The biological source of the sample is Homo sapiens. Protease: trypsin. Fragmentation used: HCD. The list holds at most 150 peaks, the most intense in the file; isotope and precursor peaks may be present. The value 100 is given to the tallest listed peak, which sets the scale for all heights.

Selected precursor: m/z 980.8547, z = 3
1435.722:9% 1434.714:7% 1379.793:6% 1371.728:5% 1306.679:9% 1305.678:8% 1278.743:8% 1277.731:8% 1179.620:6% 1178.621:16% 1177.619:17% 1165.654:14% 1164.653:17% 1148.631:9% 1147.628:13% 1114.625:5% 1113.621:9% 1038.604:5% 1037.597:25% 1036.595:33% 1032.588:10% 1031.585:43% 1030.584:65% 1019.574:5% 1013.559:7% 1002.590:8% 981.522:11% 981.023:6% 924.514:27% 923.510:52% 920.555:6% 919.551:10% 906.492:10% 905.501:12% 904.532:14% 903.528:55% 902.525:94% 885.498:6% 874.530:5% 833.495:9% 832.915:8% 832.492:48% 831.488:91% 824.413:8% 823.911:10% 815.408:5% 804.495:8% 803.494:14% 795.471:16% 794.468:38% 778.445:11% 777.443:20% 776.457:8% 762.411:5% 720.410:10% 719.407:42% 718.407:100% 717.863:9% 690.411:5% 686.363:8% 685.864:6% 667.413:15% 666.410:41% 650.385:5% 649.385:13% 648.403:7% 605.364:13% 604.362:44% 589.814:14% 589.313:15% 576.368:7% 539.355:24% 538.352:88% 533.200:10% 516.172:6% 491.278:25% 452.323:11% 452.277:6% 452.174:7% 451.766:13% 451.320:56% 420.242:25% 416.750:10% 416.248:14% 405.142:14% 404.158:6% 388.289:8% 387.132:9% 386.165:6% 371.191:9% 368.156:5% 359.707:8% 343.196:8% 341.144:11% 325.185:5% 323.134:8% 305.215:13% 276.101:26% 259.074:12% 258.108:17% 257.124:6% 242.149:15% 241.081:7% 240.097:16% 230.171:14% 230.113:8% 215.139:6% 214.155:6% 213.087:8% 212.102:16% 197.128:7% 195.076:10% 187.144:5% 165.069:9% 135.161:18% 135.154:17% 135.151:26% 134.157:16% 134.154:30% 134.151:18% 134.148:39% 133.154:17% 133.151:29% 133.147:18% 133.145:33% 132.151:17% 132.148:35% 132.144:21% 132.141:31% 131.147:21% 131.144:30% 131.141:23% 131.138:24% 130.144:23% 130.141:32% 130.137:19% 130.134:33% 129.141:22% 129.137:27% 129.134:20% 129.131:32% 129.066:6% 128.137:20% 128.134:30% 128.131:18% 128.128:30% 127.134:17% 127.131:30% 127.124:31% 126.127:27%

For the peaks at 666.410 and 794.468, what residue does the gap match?
It works out to 128.058, which fits glutamine (Q) (residue mass 128.059).

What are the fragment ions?
126.127 = reporter, 127.124 = reporter, 127.131 = reporter, 127.134 = reporter, 128.128 = reporter, 128.131 = reporter, 128.134 = reporter, 128.137 = reporter, 129.131 = reporter, 129.134 = reporter, 129.137 = reporter, 129.141 = reporter, 130.134 = reporter, 130.137 = reporter, 130.141 = reporter, 130.144 = reporter, 131.138 = reporter, 131.141 = reporter, 131.144 = reporter, 131.147 = reporter, 132.141 = reporter, 132.144 = reporter, 132.148 = reporter, 132.151 = reporter, 133.145 = reporter, 133.147 = reporter, 133.151 = reporter, 133.154 = reporter, 134.148 = reporter, 134.151 = reporter, 134.154 = reporter, 134.157 = reporter, 135.151 = reporter, 135.154 = reporter, 135.161 = reporter, 187.144 = internal-TL-CO, 197.128 = internal-TL-H2O, 212.102 = internal-QT-H2O, 214.155 = internal-LQ-CO, 215.139 = internal-TL, 230.113 = internal-QT, 240.097 = internal-QE-H2O, 242.149 = internal-LQ, 257.124 = internal-QQ, 258.108 = internal-QE, 276.101 = internal-QM[Oxidation], 305.215 = whole tag, 325.185 = internal-QTL-H2O, 343.196 = internal-QTL, 368.156 = internal-QEQ-H2O, 371.191 = internal-QLE, 386.165 = internal-QEQ, 387.132 = internal-M[Oxidation]QE-H2O, 404.158 = internal-QM[Oxidation]Q, 405.142 = internal-M[Oxidation]QE, 420.242 = b1, 451.320 = y1, 491.278 = b2, 533.200 = internal-QM[Oxidation]QE, 538.352 = y2, 539.355 = y2 isotope, 576.368 = a3, 604.362 = b3, 605.364 = b3 isotope, 648.403 = y3-H2O, 649.385 = y3-NH3, 650.385 = y3-NH3 isotope, 666.410 = y3, 667.413 = y3 isotope, 690.411 = a4, 718.407 = b4, 719.407 = b4 isotope, 720.410 = b4 2nd isotope, 776.457 = y4-H2O, 777.443 = y4-NH3, 778.445 = y4-NH3 isotope, 794.468 = y4, 795.471 = y4 isotope, 803.494 = a5, 804.495 = a5 isotope, 831.488 = b5, 832.492 = b5 isotope, 833.495 = b5 2nd isotope, 874.530 = a6, 885.498 = b6-NH3, 902.525 = b6, 903.528 = b6 isotope, 904.532 = b6 2nd isotope, 905.501 = y5-H2O, 906.492 = y5-NH3, 923.510 = y5, 924.514 = y5 isotope, 1002.590 = a7, 1013.559 = b7-NH3, 1019.574 = y6-NH3, 1030.584 = b7, 1031.585 = b7 isotope, 1032.588 = b7 2nd isotope, 1036.595 = y6, 1037.597 = y6 isotope, 1038.604 = y6 2nd isotope, 1113.621 = b8-CH4SO, 1114.625 = b8-CH4SO isotope, 1147.628 = y7-NH3, 1148.631 = y7-NH3 isotope, 1164.653 = y7, 1165.654 = y7 isotope, 1177.619 = b8, 1178.621 = b8 isotope, 1179.620 = b8 2nd isotope, 1277.731 = y8, 1278.743 = y8 isotope, 1305.678 = b9, 1306.679 = b9 isotope, 1434.714 = b10, 1435.722 = b10 isotope

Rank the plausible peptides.
  [TMTpro]-DALNLAQM[Oxidation]QEQTLQLEQQSK[TMTpro] - very high, 99%

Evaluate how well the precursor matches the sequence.
Against the calculated m/z of 980.8579, the error is -3.3 ppm.

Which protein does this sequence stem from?
ATPase family AAA domain-containing protein 3A (ATAD3A, Q9NVI7), residues 73 to 92; the same sequence is also encoded elsewhere (other genes: 1).

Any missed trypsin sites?
No.